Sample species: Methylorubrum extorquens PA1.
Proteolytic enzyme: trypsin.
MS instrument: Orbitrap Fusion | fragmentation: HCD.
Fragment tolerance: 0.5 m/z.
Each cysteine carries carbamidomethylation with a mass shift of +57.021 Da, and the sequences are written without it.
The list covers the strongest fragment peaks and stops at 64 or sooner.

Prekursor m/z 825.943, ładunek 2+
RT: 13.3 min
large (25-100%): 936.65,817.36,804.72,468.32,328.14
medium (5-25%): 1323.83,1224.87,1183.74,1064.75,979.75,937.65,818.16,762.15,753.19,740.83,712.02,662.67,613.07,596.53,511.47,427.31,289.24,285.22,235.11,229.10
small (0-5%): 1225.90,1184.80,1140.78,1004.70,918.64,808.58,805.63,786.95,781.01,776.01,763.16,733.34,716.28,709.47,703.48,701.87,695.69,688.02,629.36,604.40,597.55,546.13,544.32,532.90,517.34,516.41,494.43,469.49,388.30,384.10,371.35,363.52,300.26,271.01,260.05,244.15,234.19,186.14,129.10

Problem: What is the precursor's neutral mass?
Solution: 1649.871 Da; that is (m/z − 1.00728) times 2.

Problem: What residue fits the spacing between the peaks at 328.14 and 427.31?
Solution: The difference is 99.17, which corresponds to valine (V), residue mass 99.07.

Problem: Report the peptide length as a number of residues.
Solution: Number of residues: 15.

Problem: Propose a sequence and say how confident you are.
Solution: [Carbamyl]-GQVVCKPGSVKPHSK
Conf.: 85%
Could also be: something unlisted - 15%

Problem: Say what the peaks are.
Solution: 234.19: y2 +SK, 371.35: y3 +H, 468.32: y4 +P, 596.53: y5 +K, 936.65: y9, 1064.75: y10 +K, 532.90: y10++, 1224.87: y11 +C, 613.07: y11++, 1323.83: y12 +V, 662.67: y12++, 712.02: y13++ +V, 776.01: y14++ +Q, 229.10: b2 +[Carbamyl]-GQ, 328.14: b3 +V, 427.31: b4 +V, 1183.74: b11, 918.64: y9-H2O, 300.26: a3, 817.36: precursor-H2O++, 469.49: y4 isotope, 937.65: y9 isotope, 1184.80: b11 isotope, 1225.90: y11 isotope

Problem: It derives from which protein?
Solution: Elongation factor Tu (tuf, A0AAX3WDS1), residues 292 to 306 (not unique: other genes encoding it, 1).

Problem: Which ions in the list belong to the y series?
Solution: y2, y3, y4, y5, y9, y10, y11, y12, y13 and y14.

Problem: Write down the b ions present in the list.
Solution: b2, b3, b4 and b11.

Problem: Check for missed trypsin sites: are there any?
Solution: None were missed.